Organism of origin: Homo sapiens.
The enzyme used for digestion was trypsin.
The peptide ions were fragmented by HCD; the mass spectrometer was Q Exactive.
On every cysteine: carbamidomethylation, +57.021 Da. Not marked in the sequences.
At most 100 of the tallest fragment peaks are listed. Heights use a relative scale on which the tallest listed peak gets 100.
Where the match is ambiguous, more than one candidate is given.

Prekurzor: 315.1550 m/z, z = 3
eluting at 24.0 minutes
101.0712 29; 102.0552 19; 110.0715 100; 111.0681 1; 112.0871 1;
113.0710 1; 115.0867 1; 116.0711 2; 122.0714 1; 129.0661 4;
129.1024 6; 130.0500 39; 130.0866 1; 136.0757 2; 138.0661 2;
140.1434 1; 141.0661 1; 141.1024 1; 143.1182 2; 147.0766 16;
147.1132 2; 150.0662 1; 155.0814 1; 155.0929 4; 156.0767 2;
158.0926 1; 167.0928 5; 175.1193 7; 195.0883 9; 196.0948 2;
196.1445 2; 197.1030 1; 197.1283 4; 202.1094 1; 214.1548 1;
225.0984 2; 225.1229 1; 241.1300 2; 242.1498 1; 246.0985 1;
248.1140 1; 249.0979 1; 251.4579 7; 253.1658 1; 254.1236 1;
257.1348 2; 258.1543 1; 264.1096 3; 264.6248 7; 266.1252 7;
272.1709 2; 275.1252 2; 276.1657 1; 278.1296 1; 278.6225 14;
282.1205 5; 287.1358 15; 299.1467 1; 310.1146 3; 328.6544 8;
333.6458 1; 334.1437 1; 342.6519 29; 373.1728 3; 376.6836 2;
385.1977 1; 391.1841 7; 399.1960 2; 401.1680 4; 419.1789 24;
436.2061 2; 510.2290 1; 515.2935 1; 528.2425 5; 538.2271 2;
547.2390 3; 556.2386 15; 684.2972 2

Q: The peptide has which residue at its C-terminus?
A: That is glutamine (Q).

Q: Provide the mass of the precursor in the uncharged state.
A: 942.443 Da, the result of (m/z minus 1.00728) times 3.

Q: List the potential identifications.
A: HGSHHQLQ
Confidence in the match: very high

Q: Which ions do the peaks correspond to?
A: 101.0712 is imm. Q, 110.0715 is imm. H, 129.0661 is y1-H2O, 130.0500 is y1-NH3, 147.0766 is y1, 167.0928 is a2, 195.0883 is b2, 197.1030 is internal SH-CO, 225.0984 is internal SH, 242.1498 is y2-H2O, 254.1236 is a3, 264.1096 is b3-H2O, 266.1252 is internal HQ, 275.1252 is internal HH, 278.6225 is b5++, 282.1205 is b3, 333.6458 is b6-H2O++, 342.6519 is b6++, 391.1841 is a4, 399.1960 is b7++, 401.1680 is b4-H2O, 419.1789 is b4, 528.2425 is a5, 538.2271 is b5-H2O, 556.2386 is b5, 684.2972 is b6